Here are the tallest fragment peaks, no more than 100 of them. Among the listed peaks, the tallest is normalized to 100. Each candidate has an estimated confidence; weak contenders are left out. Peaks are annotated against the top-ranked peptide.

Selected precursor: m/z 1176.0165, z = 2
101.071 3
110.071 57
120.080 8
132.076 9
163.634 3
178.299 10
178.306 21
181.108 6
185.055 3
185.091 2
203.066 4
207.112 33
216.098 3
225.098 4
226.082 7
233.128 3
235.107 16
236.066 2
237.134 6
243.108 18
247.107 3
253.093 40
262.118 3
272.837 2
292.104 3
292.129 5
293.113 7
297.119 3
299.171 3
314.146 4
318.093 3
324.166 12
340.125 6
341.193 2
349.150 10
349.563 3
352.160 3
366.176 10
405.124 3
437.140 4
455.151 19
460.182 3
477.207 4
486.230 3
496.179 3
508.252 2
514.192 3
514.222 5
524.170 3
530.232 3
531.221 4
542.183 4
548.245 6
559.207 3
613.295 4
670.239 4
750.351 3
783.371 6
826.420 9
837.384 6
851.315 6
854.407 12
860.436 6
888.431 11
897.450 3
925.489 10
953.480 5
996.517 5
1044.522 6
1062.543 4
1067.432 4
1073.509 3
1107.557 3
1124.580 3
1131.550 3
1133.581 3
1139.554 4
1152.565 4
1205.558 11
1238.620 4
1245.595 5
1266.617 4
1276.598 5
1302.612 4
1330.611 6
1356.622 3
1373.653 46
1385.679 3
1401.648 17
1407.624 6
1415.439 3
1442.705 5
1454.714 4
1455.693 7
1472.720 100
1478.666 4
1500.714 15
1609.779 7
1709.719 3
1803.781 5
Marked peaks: [(851.315, "y7"), (1803.781, "y18"), (235.107, "b2 +SF"), (349.150, "b3 +N"), (477.207, "b4 +Q"), (548.245, "b5 +A"), (888.431, "b8 +PSR"), (1330.611, "b14"), (1401.648, "b15 +A"), (1500.714, "b16 +V"), (292.129, "y2-18"), (293.113, "y2-17"), (460.182, "b4-17"), (530.232, "b5-18"), (531.221, "b5-17"), (207.112, "a2"), (860.436, "a8"), (1302.612, "a14"), (1373.653, "a15"), (1472.720, "a16"), (243.108, "int GGGA"), (314.146, "int NQA"), (318.093, "int DSD"), (340.125, "int HDS"), (341.193, "int PSR"), (352.160, "int VHD"), (405.124, "int DSDS"), (455.151, "int HDSD"), (101.071, "immonium Q"), (110.071, "immonium H"), (120.080, "immonium F")]
Assignment: SFNQAPSRPSSGGGAVHDSDSQY
Confidence: 90%
Mods: none; Precursor error: -1.1 ppm; Explained intensity: 54%; Backbone bonds with an ion: 8 of 22; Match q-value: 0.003; Protein match: DnaJ homolog subfamily C member 10 (O3P69_013691, A0AAW0SR35); Residues: 97-119; Taxon: Scylla paramamosain

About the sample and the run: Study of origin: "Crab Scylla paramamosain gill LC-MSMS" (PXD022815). The sample was obtained from Scylla paramamosain. Enzymatic digestion was performed using trypsin. Data were collected with HCD fragmentation on Orbitrap Fusion Lumos.